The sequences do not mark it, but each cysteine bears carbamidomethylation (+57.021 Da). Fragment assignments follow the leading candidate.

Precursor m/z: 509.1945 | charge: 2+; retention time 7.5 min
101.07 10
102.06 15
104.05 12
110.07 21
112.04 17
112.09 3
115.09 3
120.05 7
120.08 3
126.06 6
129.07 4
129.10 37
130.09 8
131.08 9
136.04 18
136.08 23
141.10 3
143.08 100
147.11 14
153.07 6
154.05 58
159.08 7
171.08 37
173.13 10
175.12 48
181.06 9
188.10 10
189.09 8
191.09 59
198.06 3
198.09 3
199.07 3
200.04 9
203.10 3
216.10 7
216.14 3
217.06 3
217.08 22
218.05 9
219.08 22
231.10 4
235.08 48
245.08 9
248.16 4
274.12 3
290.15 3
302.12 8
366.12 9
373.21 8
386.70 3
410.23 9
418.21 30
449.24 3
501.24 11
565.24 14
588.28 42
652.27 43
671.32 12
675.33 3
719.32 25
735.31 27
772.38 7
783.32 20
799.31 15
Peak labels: 175.12: y1 | 290.15: y2 | 418.21: y4 | 565.24: y5 | 652.27: y6 | 783.32: y7 | 235.08: b2 | 366.12: b3 | 501.24: y5-CH4SO | 274.12: y5-H2O++ | 588.28: y6-CH4SO | 719.32: y7-CH4SO | 171.08: b2-CH4SO | 217.06: b2-H2O | 302.12: b3-CH4SO | 104.05: Imm-M | 112.09: Imm-R-NH3
Match: SM(+15.99)MSM(+15.99)GADR
Est. probability: 98%
Mods: oxidation on M2 and oxidation on M5 | Chemical formula: C36H64N12O16S3 | Matched intensity: 36% | Bonds covered: 6 of 8 | Species: Homo sapiens | Order taken from the database: S1-M2, G6-A7

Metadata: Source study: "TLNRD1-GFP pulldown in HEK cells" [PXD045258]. In terms of species, the sample is from Homo sapiens. Recorded for this sample: strain: HEK293T; material: cell lysate; genotype: transient expression of GFP; treatment: GFP bait (control); medium: DMEM with 10% fetal bovine serum; extract: GFP-Trap pulldown. The sample was digested using trypsin. MS instrument: Orbitrap Fusion Lumos | fragmentation: HCD.